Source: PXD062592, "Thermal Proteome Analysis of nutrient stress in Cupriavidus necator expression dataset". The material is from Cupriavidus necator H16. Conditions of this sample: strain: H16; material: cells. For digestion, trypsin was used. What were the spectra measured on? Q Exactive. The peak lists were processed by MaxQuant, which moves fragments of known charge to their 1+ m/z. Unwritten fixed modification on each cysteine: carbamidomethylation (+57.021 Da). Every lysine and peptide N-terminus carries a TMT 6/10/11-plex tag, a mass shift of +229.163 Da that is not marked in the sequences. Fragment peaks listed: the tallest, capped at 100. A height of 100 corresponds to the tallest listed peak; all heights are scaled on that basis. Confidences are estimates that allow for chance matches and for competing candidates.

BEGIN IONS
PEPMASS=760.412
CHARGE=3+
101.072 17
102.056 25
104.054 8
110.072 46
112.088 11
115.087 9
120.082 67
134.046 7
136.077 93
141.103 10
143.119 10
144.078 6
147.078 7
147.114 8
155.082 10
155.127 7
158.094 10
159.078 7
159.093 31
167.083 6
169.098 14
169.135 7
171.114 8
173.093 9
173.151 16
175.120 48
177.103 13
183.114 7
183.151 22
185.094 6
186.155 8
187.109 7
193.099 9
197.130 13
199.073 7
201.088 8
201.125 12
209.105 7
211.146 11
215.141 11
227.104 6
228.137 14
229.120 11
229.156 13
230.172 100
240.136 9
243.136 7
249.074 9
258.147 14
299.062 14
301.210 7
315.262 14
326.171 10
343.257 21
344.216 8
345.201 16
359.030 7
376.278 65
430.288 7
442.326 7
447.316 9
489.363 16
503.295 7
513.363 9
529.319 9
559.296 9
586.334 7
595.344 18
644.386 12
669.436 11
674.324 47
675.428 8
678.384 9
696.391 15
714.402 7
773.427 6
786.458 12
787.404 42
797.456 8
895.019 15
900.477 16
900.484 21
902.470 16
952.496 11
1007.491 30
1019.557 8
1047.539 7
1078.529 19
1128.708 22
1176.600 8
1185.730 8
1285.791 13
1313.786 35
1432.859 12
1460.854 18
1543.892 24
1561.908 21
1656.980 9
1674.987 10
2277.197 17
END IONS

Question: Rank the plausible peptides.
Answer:
#1 LVVDKDGQFTLNLEDD (0.99)

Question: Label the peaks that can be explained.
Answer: 134.05 y1, 249.07 y2, 343.26 b1, 442.33 b2, 1128.71 b6, 1185.73 b7, 1313.79 b8, 1460.85 b9, 1561.91 b10, 1674.99 b11, 895.02 b12^2, 1543.89 b10-18, 1656.98 b11-18, 315.26 a1, 1285.79 a8, 1432.86 a9, 101.07 Imm-Q, 102.06 Imm-E, 120.08 Imm-F, 230.17 tag ion

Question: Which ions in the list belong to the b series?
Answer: b1, b2, b6, b7, b8, b9, b10, b11 and b12.

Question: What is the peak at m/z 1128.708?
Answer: m/z 1128.708 corresponds to b6, i.e. the first 6 residues (LVVDKD), charge 1+.

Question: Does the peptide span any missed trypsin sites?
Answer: Cleavage did not occur after K5; the total is 1.

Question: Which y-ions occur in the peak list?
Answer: y1 and y2.